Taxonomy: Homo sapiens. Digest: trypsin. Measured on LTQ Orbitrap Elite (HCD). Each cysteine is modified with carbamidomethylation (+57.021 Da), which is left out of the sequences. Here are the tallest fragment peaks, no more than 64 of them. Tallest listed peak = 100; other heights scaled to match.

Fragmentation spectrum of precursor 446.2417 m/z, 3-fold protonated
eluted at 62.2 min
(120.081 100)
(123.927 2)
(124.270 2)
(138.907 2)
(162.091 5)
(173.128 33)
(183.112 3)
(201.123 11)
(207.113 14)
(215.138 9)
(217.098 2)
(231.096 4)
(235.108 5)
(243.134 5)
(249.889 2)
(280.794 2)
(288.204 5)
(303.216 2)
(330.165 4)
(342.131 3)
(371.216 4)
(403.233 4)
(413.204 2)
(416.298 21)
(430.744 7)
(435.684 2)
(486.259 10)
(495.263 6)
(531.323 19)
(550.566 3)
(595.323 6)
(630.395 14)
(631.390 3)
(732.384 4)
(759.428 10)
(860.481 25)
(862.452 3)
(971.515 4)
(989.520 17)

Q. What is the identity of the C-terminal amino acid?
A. K = lysine.

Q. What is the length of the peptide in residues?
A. 11 residues.

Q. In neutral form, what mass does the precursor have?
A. The calculation (m/z − 1.00728) × 3 returns 1335.703 Da.

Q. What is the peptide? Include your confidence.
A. FSLETEVDLRK
Estimated probability: 99%

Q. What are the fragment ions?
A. y2 = 303.216, y3 = 416.298, y4 = 531.323, y5 = 630.395, y6 = 759.428, y7 = 860.481, y7^2 = 430.744, y8 = 989.520, y8^2 = 495.263, y10^2 = 595.323, b2 = 235.108, y6-H2O^2 = 371.216, y8-H2O = 971.515, y8-H2O^2 = 486.259, b2-H2O = 217.098, a2 = 207.113, SL-CO internal = 173.128, SL-H2O internal = 183.112, SL internal = 201.123, LE-CO internal = 215.138, ET internal = 231.096, LE internal = 243.134, SLE internal = 330.165, immonium F = 120.081

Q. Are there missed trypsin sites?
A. 1, on the C-terminal side of R10.